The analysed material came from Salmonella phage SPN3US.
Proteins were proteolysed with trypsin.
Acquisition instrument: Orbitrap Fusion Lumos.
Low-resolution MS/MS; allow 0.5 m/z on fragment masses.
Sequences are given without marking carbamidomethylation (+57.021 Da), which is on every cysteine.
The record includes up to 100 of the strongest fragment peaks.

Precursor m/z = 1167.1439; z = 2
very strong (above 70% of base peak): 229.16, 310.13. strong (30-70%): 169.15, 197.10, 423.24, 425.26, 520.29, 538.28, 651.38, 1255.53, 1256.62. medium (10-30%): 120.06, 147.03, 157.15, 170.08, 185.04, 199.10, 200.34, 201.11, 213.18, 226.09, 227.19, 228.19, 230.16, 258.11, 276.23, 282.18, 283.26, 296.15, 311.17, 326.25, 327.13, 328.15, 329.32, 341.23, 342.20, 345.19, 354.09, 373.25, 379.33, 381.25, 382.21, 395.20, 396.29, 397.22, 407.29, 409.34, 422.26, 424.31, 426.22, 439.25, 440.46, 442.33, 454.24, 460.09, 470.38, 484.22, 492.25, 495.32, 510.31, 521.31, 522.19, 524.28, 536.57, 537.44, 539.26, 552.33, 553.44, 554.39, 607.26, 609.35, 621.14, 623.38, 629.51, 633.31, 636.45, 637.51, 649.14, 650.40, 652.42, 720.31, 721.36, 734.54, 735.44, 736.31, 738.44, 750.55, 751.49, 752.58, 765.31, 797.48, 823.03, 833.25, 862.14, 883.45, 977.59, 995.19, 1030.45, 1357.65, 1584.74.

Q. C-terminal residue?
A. K (lysine).

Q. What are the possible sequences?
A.
1) VEVPVLLNLTPQFFEALFEK (0.99)

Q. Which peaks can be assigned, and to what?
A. 310.13: b3-H2O; 229.16: b2; 423.24: y3; 1255.53: y10; 425.26: b4; 328.15: b3; 607.26: y5; 524.28: b5; 120.06: immonium F; 637.51: b6; 750.55: b7; 736.31: y6; 258.11: y2-H2O; 397.22: a4; 276.23: y2; 609.35: a6; 977.59: b9; 1030.45: y8; 407.29: b4-H2O; 883.45: y7; 147.03: y1; 426.22: b4 13C